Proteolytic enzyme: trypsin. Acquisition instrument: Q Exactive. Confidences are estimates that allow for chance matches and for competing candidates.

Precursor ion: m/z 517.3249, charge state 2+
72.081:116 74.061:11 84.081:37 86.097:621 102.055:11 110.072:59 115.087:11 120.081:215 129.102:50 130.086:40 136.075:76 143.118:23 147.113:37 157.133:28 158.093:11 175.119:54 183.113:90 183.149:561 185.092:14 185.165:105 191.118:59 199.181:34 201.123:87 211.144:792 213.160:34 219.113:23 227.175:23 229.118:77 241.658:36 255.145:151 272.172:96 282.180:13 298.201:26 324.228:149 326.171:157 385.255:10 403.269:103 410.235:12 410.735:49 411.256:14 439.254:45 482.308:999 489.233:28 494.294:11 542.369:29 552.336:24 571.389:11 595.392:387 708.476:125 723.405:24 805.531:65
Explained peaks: 86.10 (immonium L/I); 158.09 (y1-NH3+); 175.12 (y1+); 183.15 (internal PL-CO); 199.18 (internal LL-CO); 201.12 (a2+); 211.14 (internal PL); 227.18 (internal LL); 229.12 (b2+); 241.66 (y4++); 255.15 (y2-NH3+); 272.17 (y2+); 298.20 (y5++); 324.23 (internal PLL); 326.17 (b3+); 385.26 (y3+); 403.27 (y7++); 439.25 (b4+); 482.31 (y4+); 552.34 (b5+); 595.39 (y5+); 708.48 (y6+); 805.53 (y7+)
Suggested sequence: LDPLLPIPR (prob. 99%)
PTMs: none
Calculated mass: 1032.6332 Da
Precursor error: +2.0 ppm
Residues the ladder does not order: L1-D2